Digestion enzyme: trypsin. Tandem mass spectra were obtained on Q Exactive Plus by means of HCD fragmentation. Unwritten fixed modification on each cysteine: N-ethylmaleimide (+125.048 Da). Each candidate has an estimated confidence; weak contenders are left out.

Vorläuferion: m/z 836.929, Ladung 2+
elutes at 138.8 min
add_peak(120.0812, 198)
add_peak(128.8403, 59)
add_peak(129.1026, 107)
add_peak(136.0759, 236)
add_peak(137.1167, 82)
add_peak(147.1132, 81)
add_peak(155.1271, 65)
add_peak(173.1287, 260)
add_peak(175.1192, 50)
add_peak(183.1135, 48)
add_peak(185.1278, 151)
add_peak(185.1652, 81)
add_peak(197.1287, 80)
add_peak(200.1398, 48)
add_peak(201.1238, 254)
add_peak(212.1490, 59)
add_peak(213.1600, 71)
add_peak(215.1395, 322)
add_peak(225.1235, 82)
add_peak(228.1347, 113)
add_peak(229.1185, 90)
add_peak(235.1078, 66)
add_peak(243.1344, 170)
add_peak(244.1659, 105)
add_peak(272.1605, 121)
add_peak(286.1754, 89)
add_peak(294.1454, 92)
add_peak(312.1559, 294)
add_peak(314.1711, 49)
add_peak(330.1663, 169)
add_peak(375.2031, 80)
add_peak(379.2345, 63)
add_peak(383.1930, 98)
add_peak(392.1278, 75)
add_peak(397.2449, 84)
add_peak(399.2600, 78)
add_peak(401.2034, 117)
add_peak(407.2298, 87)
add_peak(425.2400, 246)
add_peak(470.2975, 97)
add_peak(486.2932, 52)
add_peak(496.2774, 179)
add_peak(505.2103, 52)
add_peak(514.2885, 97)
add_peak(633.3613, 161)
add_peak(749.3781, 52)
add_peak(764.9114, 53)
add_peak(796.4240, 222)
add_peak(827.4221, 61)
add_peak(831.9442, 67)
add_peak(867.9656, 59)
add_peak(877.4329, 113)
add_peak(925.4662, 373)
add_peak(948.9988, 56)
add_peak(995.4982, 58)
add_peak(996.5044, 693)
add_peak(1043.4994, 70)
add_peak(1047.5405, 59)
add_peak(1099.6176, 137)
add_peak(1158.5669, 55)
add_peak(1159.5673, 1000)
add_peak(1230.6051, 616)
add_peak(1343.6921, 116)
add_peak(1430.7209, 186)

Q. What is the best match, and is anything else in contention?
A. ELSLAYAEYYALTR(+10.01), high

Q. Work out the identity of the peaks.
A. immonium Y at 136.08, internal LS-CO at 173.13, internal LS-H2O at 183.11, y1 at 185.13, internal LS at 201.12, a2 at 215.14, b2-H2O at 225.12, internal AY at 235.11, b2 at 243.13, internal SLA at 272.16, y2 at 286.18, b3-H2O at 312.16, b3 at 330.17, y3 at 399.26, b4-H2O at 425.24, y4 at 470.30, a5 at 486.29, b5-H2O at 496.28, b5 at 514.29, y5 at 633.36, y6 at 796.42, b8 at 877.43, y7 at 925.47, y8 at 996.50, y9 at 1159.57, y10 at 1230.61, y11 at 1343.69, y12 at 1430.72

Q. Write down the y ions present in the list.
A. y1, y2, y3, y4, y5, y6, y7, y8, y9, y10, y11 and y12.